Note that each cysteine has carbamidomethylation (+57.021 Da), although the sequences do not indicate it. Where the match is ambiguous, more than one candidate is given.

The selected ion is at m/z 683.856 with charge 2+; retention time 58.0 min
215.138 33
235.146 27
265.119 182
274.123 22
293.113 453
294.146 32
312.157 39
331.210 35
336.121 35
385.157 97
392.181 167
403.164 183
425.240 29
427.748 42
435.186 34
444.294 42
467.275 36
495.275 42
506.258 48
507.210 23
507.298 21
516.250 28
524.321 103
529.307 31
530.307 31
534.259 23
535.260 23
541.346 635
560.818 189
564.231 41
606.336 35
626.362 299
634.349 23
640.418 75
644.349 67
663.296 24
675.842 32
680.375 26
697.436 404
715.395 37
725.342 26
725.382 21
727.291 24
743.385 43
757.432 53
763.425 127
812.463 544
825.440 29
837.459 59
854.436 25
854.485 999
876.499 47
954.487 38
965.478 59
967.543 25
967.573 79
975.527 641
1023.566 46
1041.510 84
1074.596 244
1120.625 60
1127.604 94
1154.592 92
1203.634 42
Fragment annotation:
ion	m/z
a2	265.119
b2	293.113
y3	331.210
YDG internal	336.121
b3	392.181
VYDG internal	435.186
y4	444.294
EVYD internal	507.210
y5-NH3	524.321
y5	541.346
y6	640.418
y7	697.436
b6	727.291
y8	812.463
y9	975.527
y10	1074.596
y11	1203.634
Ranking:
1. YEVYDGVPLGVR | 0.99
Modified residues: none; Formula: C63H95N15O19; Cleavages seen: 9 of 11; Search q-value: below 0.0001; Precursor neutral mass: 1365.697 Da; Order not shown by the fragments: G10-R12

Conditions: In terms of species, the sample is from Adineta vaga. Recorded for this sample: material: whole animal soluble protein extract. Proteins were cut into peptides with trypsin. Acquisition was done on timsTOF Pro.